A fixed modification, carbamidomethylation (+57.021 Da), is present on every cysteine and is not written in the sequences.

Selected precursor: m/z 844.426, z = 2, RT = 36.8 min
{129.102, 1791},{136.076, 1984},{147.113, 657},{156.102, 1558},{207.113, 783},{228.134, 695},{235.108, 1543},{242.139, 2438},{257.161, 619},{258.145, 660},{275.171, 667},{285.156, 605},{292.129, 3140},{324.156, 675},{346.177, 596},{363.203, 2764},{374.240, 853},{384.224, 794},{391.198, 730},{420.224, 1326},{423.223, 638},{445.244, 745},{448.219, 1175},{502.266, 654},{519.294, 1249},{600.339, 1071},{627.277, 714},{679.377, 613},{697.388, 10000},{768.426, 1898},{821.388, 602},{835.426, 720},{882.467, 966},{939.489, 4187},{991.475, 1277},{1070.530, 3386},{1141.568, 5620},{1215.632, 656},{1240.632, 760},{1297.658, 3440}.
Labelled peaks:
147.113,y1 +K
275.171,y2 +Q
374.240,y3 +V
600.339,y5 +PE
697.388,y6 +P
768.426,y7 +A
882.467,y8 +N
939.489,y9 +G
1070.530,y10 +M
1141.568,y11 +A
1240.632,y12 +V
1297.658,y13 +G
235.108,b2 +YA
292.129,b3 +G
391.198,b4 +V
448.219,b5 +G
991.475,b11
129.102,y1-H2O
257.161,y2-H2O
258.145,y2-NH3
679.377,y6-H2O
207.113,a2
363.203,a4
420.224,a5
835.426,parent-H2O++
228.134,internal-VQ
285.156,internal-AGVG
324.156,internal-PPE
423.223,internal-PPEV
136.076,imm Y
Best hit: YAGVGVAMGNAPPEVQK [99%]
Modifications: none | Molecular formula: C74H118N20O23S | Theoretical neutral mass: 1686.8399 Da | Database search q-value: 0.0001 | Protein: Sll1524 protein (sll1524, P74365) | Organism: Synechocystis sp.

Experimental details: Source organism: Synechocystis sp. PCC 6803 substr. GT-I. Sample details: strain: PCC 6803 substrain GT-I; material: cells; medium: BG-11; setting: turbidostat photobioreactor, artificial day-night light regime, 7% CO2. The sample was digested using trypsin. Spectra were acquired by HCD fragmentation; the instrument was Q Exactive HF.